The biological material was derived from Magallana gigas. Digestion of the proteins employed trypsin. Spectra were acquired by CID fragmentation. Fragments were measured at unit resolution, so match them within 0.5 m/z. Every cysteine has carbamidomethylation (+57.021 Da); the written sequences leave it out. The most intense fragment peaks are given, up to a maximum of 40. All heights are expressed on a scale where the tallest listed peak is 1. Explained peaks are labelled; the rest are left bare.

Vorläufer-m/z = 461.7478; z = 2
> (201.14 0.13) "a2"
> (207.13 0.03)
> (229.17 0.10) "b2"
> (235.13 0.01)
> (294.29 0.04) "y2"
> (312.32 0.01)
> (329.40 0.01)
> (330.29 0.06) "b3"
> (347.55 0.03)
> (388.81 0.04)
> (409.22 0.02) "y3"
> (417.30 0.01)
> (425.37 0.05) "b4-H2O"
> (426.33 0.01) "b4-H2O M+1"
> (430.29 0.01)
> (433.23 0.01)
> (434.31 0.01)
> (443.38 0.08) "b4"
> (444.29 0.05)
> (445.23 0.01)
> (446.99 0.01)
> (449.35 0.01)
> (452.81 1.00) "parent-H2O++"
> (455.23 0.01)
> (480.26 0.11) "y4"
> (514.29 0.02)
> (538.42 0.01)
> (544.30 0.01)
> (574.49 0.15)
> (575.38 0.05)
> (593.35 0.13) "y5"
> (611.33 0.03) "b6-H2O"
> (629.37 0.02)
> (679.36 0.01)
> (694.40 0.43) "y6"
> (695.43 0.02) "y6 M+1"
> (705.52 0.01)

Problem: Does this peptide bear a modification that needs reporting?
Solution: Modifications to report: none.

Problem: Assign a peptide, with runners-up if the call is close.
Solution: {"DLTIADFK": "high"}

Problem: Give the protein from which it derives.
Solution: Tubulin-folding cofactor B (CGI_10006487, K1PF71), residues 32 to 39 (shared; other genes: 4).

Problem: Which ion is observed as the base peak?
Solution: For m/z 452.81, the assignment is parent-H2O++: the whole peptide after loss of water.

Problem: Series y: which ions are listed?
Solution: y2, y3, y4, y5 and y6.

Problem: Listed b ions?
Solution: b2, b3 and b4.